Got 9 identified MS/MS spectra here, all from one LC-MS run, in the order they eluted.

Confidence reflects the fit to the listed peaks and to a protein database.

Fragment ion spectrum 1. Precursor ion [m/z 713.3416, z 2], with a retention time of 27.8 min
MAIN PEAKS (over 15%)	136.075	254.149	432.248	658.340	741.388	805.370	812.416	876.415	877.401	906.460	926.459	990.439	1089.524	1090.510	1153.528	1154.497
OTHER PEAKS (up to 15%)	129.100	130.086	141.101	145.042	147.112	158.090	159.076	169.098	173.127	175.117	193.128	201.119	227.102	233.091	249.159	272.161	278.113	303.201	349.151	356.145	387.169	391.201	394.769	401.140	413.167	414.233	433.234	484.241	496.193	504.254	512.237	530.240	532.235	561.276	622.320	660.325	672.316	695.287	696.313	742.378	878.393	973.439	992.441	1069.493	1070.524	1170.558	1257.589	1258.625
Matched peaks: {"147.11": "y_1 +K", "303.20": "y_3 +GV", "432.25": "y_4 +E", "658.34": "y_6 +PE", "805.37": "y_7 +M(+15.99)", "876.42": "y_8 +A", "990.44": "y_9 +N", "1153.53": "y_10 +Y", "159.08": "b_2 +AS", "272.16": "b_3 +I", "129.10": "y_1-H2O", "130.09": "y_1-NH3", "414.23": "y_4-H2O", "812.42": "y_8-CH4SO", "926.46": "y_9-CH4SO", "973.44": "y_9-NH3", "1089.52": "y_10-CH4SO", "254.15": "b_3-H2O", "532.24": "b_5-NH3", "227.10": "int PE", "278.11": "int YN", "349.15": "int YNA", "356.15": "int PEE", "413.17": "int PEEG", "512.24": "int PEEGV", "136.08": "immonium Y"}
Best hit: ASIYNAM(+15.99)PEEGVK as its M+1 isotope (99%)
Bond coverage: 9 of 12

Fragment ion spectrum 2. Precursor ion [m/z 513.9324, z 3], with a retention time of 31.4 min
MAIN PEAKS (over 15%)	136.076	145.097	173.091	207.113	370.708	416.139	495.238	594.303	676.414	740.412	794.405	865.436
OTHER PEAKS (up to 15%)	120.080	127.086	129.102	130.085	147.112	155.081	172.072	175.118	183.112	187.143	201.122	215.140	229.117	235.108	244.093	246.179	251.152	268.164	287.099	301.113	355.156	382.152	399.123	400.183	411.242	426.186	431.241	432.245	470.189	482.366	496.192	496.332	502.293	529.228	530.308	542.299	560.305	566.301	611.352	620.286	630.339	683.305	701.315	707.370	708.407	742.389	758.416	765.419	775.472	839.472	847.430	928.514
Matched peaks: {"147.11": "y_1 +K", "246.18": "y_2 +V", "496.33": "y_4 +HL", "740.41": "y_6 +PM(+15.99)", "370.71": "y_6 2+", "839.47": "y_7 +V", "173.09": "b_2 +AT", "701.32": "b_7", "129.10": "y_1-H2O", "130.09": "y_1-NH3", "676.41": "y_6-CH4SO", "155.08": "b_2-H2O", "268.16": "b_3-H2O", "683.31": "b_7-H2O", "145.10": "a_2", "287.10": "int DGN", "301.11": "int GNE", "382.15": "int PM(+15.99)H", "400.18": "int LDGN", "416.14": "int DGNE", "495.24": "int PM(+15.99)HL", "594.30": "int PM(+15.99)HLV"}
Best hit: ATLDGNEVPM(+15.99)HLVK (85%)
Bond coverage: 6 of 13

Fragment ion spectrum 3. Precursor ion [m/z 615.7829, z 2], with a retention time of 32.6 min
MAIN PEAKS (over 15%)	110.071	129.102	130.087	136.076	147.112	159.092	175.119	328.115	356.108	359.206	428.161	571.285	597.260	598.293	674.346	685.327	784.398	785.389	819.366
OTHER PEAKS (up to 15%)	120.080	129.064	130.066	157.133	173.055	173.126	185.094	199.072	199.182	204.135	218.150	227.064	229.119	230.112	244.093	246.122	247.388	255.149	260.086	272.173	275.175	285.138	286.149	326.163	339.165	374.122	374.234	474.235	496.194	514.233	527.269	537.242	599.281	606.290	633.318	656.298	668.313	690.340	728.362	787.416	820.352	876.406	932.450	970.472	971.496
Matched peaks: {"175.12": "y_1 +R", "272.17": "y_2 +P", "359.21": "y_3 +S", "474.24": "y_4 +D", "571.29": "y_5 +P", "286.15": "y_5 2+", "685.33": "y_6 +N", "784.40": "y_7 +V", "970.47": "y_8 +W", "173.06": "b_2 +DG", "260.09": "b_3 +S", "255.15": "y_2-NH3", "428.16": "b_4-H2O", "185.09": "int SP", "159.09": "immonium W"}
Best hit: DGSWVNPDSPR as its M+1 isotope (99%)
Bond coverage: 9 of 10

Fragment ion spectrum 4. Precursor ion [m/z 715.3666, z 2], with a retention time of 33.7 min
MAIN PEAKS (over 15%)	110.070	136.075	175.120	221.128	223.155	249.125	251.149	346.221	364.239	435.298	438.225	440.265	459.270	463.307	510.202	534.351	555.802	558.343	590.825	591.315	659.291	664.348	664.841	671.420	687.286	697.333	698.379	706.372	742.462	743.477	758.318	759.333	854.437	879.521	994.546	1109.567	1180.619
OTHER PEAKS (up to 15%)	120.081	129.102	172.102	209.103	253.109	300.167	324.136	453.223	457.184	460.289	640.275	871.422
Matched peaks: {"175.12": "y_1 +R", "459.27": "y_5", "558.34": "y_6 +V", "671.42": "y_7 +I", "742.46": "y_8 +A", "879.52": "y_9 +H", "440.27": "y_9 2+", "994.55": "y_10 +D", "1109.57": "y_11 +D", "1180.62": "y_12 +A", "664.35": "y_13 2+ +F", "249.13": "b_2 +TF", "687.29": "b_6", "758.32": "b_7 +A", "221.13": "a_2", "209.10": "int HA", "110.07": "immonium H", "120.08": "immonium F"}
Best hit: TFADDHAIVGGVAR as its M+1 isotope (99%)
Bond coverage: 10 of 13

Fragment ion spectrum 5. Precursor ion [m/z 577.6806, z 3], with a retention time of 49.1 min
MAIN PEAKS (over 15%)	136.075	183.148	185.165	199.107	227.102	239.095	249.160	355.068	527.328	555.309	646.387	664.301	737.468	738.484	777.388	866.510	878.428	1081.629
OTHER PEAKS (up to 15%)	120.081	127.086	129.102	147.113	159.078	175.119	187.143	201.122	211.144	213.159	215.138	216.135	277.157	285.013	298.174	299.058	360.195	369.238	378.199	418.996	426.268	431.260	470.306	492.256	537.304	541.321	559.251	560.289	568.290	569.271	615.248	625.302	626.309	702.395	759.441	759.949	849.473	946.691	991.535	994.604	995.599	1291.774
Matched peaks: {"175.12": "y_1 +R", "470.31": "y_4 +PVV", "527.33": "y_5 +G", "737.47": "y_7 +PL", "369.24": "y_7 2+", "866.51": "y_8 +E", "994.60": "y_9 +K", "1081.63": "y_10 +S", "541.32": "y_10 2+", "1291.77": "y_12 +PI", "646.39": "y_12 2+", "759.44": "y_14 2+ +PE", "213.16": "b_2 +VL", "849.47": "y_8-NH3", "702.40": "y_13-NH3 2+", "537.30": "b_10-NH3 2+", "185.17": "a_2", "298.17": "int PIS", "426.27": "int PISK", "759.95": "y_14 2+ isotope", "995.60": "y_9 isotope"}
Best hit: VLPEPISKEPLGPVVR as its M+1 isotope (99%)
Bond coverage: 9 of 15

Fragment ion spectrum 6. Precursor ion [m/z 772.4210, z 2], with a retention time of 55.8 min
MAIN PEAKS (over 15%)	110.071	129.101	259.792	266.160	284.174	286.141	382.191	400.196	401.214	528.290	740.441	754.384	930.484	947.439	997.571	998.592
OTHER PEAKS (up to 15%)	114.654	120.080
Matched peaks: {"284.17": "y_2 +HK", "528.29": "y_4 +PF", "740.44": "y_6 +IV", "997.57": "y_9 +GTV", "286.14": "b_3 +IGD", "129.10": "y_1-H2O", "266.16": "y_2-H2O", "110.07": "immonium H", "120.08": "immonium F"}
Best hit: IGDLM(+15.99)GTVIVPFHK as its M+1 isotope (90%)
Bond coverage: 5 of 13

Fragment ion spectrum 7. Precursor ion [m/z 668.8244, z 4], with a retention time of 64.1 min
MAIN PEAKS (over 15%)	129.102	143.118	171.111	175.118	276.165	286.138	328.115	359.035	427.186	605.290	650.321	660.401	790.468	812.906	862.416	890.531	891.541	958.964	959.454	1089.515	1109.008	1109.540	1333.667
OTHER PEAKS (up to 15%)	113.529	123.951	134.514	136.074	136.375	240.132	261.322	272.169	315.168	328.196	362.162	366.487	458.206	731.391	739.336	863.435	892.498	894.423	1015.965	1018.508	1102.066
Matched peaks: {"175.12": "y_1 +R", "276.17": "y_2 +T", "605.29": "y_5 +DVD", "862.42": "y_7 +EK", "1018.51": "y_9 +GV", "812.91": "y_14 2+", "894.42": "y_15 2+ +Y", "958.96": "y_16 2+ +E", "739.34": "y_19 3+ +DAL", "171.11": "b_2 +LG", "286.14": "b_3 +D", "143.12": "a_2", "136.07": "immonium Y"}
Best hit: LGDGLDALEYYKEDAGVEKDVDTR as its M+1 isotope (90%)
Bond coverage: 11 of 23

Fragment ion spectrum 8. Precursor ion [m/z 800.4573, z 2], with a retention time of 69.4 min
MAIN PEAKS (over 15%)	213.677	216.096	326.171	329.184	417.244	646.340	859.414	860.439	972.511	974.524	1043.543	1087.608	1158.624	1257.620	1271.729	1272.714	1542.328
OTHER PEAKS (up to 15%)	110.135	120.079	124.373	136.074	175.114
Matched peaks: {"646.34": "y_6", "974.52": "y_9 +NTL", "1087.61": "y_10 +L", "1271.73": "y_12 +LA", "216.10": "b_2 +SQ", "329.18": "b_3 +I"}
Best hit: SQILALNTLGVSEVR (90%)
Bond coverage: 5 of 14

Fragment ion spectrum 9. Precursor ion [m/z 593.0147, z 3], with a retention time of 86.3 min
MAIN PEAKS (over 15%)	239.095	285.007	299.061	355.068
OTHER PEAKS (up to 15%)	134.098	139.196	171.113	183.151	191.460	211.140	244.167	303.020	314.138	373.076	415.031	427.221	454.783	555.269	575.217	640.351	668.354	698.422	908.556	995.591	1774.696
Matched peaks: {"244.17": "y_2 +PK", "698.42": "y_6", "908.56": "y_8 +PL", "454.78": "y_8 2+", "995.59": "y_9 +S", "171.11": "b_2 +LG", "668.35": "b_7", "314.14": "int PSE", "427.22": "int PSEL"}
Best hit: LGAPSELISPLVQNLPK as its M+1 isotope (90%)
Bond coverage: 6 of 16

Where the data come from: Trophosome proteins extracted, separated by SDS-PAGE, in-gel trypsin digested; LC-MS/MS on LTQ Orbitrap; Mascot search against host and symbiont databases, emPAI quantitation. Sample conditions: organism: Paraescarpia echinospica with endosymbiont; material: trophosome; setting: deep-sea cold seep. Enzyme: trypsin. The mass spectrometer was LTQ Orbitrap.